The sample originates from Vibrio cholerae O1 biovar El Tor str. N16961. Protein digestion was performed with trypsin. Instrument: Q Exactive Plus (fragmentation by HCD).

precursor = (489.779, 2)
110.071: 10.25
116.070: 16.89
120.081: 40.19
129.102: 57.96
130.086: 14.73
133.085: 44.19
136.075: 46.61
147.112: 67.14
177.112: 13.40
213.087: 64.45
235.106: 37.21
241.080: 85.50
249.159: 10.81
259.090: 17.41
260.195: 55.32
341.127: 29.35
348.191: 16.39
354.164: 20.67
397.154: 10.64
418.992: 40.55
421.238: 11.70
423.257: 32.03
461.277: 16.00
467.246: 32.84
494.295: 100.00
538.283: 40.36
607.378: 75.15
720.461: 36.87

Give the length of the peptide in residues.
Length: 8 residues.

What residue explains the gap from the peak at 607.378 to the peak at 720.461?
Subtraction gives 113.083, which matches the residue mass of leucine or isoleucine (L/I) (113.084).

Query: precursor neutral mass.
977.543 Da; that is (m/z − 1.00728) times 2.

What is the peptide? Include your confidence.
  (ac)-SEIAIYIK	very high

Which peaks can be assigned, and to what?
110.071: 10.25 [?]
116.070: 16.89 [?]
120.081: 40.19 [?]
129.102: 57.96 [y1-H2O]
130.086: 14.73 [y1-NH3]
133.085: 44.19 [?]
136.075: 46.61 [imm. Y]
147.112: 67.14 [y1]
177.112: 13.40 [?]
213.087: 64.45 [?]
235.106: 37.21 [?]
241.080: 85.50 [b2-H2O]
249.159: 10.81 [?]
259.090: 17.41 [b2]
260.195: 55.32 [y2]
341.127: 29.35 [?]
348.191: 16.39 [internal-AIY]
354.164: 20.67 [b3-H2O]
397.154: 10.64 [?]
418.992: 40.55 [?]
421.238: 11.70 [?]
423.257: 32.03 [y3]
461.277: 16.00 [?]
467.246: 32.84 [?]
494.295: 100.00 [?]
538.283: 40.36 [b5-H2O]
607.378: 75.15 [y5]
720.461: 36.87 [y6]

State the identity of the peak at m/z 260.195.
It is y2 at m/z 260.195: the last 2 residues (IK), charge 1+.

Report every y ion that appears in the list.
y1, y2, y3, y5 and y6.

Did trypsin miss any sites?
None.